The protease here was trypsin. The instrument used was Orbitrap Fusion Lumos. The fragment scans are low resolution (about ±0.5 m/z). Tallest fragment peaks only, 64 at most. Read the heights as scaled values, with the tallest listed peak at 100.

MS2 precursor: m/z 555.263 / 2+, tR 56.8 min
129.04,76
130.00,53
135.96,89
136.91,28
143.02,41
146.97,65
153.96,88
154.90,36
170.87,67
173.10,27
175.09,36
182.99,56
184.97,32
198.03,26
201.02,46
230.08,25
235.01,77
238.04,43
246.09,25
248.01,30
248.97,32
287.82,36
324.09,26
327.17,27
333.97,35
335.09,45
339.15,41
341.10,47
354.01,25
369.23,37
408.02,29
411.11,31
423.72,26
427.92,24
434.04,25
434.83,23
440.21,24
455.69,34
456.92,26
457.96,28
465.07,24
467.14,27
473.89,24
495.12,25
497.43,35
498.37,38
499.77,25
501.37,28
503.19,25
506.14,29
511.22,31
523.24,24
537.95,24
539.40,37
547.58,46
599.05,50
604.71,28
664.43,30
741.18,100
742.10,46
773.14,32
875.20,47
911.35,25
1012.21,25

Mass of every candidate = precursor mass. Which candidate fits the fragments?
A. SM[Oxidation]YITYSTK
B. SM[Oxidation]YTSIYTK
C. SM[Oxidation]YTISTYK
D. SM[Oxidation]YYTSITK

SM[Oxidation]YITYSTK, listed as A. The matched b and y ions number 8 for A, 5 for B, 5 for C and 4 for D.

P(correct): 0.99
Annotation:
  129.04 y1-H2O
  135.96 imm(Y)
  146.97 y1
  230.08 y2-H2O
  235.01 b2
  248.01 y2
  335.09 y3
  498.37 y4
  511.22 b4
  599.05 y5
  875.20 y7